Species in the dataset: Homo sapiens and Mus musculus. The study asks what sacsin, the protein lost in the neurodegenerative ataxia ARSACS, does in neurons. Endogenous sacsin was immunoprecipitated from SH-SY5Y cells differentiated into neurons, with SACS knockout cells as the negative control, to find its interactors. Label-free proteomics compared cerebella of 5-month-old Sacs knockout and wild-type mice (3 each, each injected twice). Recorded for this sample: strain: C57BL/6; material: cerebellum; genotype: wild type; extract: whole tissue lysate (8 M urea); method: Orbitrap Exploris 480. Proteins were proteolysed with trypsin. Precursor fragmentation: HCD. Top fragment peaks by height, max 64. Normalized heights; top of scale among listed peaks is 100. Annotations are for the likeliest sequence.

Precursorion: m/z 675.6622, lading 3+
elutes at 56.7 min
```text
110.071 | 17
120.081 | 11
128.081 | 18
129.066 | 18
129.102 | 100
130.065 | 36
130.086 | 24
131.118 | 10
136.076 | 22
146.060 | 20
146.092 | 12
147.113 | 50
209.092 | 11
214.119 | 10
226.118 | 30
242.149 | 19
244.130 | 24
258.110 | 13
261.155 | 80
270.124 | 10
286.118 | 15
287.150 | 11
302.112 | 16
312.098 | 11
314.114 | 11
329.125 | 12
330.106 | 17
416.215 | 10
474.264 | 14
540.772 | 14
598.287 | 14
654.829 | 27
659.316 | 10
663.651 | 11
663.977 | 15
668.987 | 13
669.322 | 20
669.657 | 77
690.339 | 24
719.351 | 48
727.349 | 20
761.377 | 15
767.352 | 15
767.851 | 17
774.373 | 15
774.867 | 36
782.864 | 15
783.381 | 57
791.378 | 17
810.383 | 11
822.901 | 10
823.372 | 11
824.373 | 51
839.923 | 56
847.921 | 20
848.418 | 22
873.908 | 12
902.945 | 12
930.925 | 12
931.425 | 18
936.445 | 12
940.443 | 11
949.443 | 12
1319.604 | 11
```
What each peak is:
129.102 → y1-H2O+
130.086 → y1-NH3+
136.076 → imm Y
147.113 → y1+
214.119 → int NV
242.149 → int LQ
244.130 → y2-NH3+
258.110 → int QE
261.155 → y2+
329.125 → b2-H2O+
330.106 → b2-NH3+
474.264 → y4+
540.772 → y9++
598.287 → y10++
654.829 → y11++
659.316 → b10-H2O++
669.657 → parent-H2O+++
690.339 → y6+
719.351 → y12++
761.377 → y7+
767.352 → b12-H2O++
767.851 → b12-H2O++ M+1
774.373 → y13-H2O++
774.867 → y13-NH3++
783.381 → y13++
824.373 → b13-H2O++
839.923 → y14++
873.908 → b14-H2O++
930.925 → b15-H2O++
931.425 → b15-NH3++
940.443 → y15-NH3++
ID: QW[+31.9898]LQEIDRYASENVNK
Confidence: probable
Backbone bonds with an ion: 11 of 15; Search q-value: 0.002; Residues the ladder does not order: Q1-W2, R8-Y9, S11-E12, N13-V14